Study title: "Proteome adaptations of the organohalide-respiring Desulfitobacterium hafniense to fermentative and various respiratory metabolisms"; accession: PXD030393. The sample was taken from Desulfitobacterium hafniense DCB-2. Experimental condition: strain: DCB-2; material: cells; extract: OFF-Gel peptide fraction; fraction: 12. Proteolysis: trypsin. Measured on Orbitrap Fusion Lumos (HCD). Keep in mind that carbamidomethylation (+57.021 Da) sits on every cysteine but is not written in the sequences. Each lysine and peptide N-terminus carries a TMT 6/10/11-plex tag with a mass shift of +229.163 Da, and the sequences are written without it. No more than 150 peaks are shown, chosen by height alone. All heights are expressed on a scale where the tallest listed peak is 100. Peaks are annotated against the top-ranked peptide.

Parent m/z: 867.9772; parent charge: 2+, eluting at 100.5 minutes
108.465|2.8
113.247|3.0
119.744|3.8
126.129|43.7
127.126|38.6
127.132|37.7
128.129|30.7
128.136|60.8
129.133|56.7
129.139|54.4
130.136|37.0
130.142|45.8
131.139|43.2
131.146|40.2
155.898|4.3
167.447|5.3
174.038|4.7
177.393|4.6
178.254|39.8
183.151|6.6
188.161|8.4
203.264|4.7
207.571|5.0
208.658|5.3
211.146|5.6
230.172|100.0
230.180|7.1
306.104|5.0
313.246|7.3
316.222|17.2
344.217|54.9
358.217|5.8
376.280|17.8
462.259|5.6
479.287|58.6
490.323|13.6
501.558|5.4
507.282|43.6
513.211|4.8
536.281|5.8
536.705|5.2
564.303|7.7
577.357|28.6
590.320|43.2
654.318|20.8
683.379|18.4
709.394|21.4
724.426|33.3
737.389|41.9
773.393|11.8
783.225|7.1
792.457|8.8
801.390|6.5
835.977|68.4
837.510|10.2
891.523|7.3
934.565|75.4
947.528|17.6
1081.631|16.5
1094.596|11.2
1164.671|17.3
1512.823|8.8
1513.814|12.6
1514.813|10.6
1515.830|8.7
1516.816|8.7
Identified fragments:
- 376.280: y1 +K
- 490.323: y2 +N
- 577.357: y3 +S
- 724.426: y4 +F
- 837.510: y5 +I
- 934.565: y6 +P
- 1081.631: y7 +F
- 344.217: b1 +N
- 507.282: b2 +Y
- 654.318: b3 +M[Oxidation]
- 801.390: b4 +F
- 1164.671: y8-CH4SO
- 590.320: b3-CH4SO
- 737.389: b4-CH4SO
- 947.528: b6-CH4SO
- 1094.596: b7-CH4SO
- 316.222: a1
- 479.287: a2
- 773.393: a4
- 835.977: p-CH4SO²⁺
- 183.151: int(PI-CO)
- 211.146: int(PI)
- 358.217: int(FPI)
- 230.172: tag ion
- 126.129: tag reporter
- 127.126: tag reporter
- 127.132: tag reporter
- 128.129: tag reporter
- 128.136: tag reporter
- 129.133: tag reporter
- 129.139: tag reporter
- 130.136: tag reporter
- 130.142: tag reporter
- 131.139: tag reporter
- 131.146: tag reporter
Candidates:
1. NYM[Oxidation]FPIFSNK (confidence 0.99)
Modified residues: oxidation on M3; Error: +10.5 ppm; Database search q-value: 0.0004; Order taken from the database: none